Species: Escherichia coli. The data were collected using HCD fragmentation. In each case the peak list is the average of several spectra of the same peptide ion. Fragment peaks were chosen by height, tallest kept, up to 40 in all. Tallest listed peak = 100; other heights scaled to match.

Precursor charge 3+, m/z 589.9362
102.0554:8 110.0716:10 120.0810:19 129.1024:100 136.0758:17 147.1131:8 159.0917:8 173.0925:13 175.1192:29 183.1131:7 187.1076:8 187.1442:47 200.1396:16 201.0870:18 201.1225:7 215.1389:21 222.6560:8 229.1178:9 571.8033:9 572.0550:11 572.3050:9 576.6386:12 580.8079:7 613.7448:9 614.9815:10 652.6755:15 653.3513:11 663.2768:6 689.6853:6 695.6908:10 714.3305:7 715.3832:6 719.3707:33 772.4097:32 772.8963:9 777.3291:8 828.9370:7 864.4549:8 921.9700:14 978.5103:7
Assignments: 187.1442 -> a2 | 175.1192 -> y1 | 215.1389 -> b2 | 136.0758 -> Y immonium | 110.0716 -> H immonium | 613.7448 -> y10 2+ | 159.0917 -> W immonium | 777.3291 -> y13 2+ | 663.2768 -> y11 2+
What it could be:
  TILDVGC(cam)GSGYHM(ox)WR	fairly confident
PTMs: carbamidomethylation on C7 and oxidation on M13
Elemental formula: C76H114N22O23S2
Monoisotopic mass: 1766.7869 Da
Share of listed intensity explained: 26%
From protein: tRNA U34 carboxymethyltransferase (cmoB, P76291)
Residues: 125-139
Protein's organism: Escherichia coli
Order not shown by the fragments: T1-I2, L3-D4, G6-W14